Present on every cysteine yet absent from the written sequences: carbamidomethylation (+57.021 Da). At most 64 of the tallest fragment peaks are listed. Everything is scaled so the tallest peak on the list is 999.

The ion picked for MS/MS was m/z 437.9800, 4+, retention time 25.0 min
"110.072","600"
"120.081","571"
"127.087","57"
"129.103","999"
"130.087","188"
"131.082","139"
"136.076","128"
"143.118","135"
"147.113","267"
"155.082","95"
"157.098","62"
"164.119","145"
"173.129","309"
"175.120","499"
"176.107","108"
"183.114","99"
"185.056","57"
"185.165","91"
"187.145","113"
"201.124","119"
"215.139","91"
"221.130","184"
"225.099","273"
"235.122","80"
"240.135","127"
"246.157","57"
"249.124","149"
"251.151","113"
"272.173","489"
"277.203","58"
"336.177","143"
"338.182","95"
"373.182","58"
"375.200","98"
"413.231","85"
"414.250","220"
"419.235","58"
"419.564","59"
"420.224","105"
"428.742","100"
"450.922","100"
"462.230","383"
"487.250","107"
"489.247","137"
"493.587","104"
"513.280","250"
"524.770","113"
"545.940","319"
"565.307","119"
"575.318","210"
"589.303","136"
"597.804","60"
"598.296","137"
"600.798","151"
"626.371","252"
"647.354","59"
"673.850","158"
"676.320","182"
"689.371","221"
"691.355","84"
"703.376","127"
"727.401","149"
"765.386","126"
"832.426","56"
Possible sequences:
#1 ISAMKEEKEQLSAER (secure, 99%)
Elemental formula: C72H125N21O27S
Mass error: +7.7 ppm
Share of listed intensity explained: 23%
Bond coverage: 9 of 14
From protein: Structural maintenance of chromosomes protein 3 (SMC3, Q9UQE7)
Protein's organism: Homo sapiens
Measured neutral mass: 1747.891 Da
Stretches of unproven order: A3-M4, K5-K8, A13-E14
Annotation: 175.120 [y1], 375.200 [y3], 462.230 [y4], 575.318 [y5], 703.376 [y6], 832.426 [y7], 673.850 [y11++], 545.940 [y14+++], 201.124 [b2], 600.798 [y10-H2O++], 183.114 [b2-H2O], 173.129 [a2]

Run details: The origin of the sample is Homo sapiens. Protease for the digest: trypsin. Note that fragmentation was by HCD.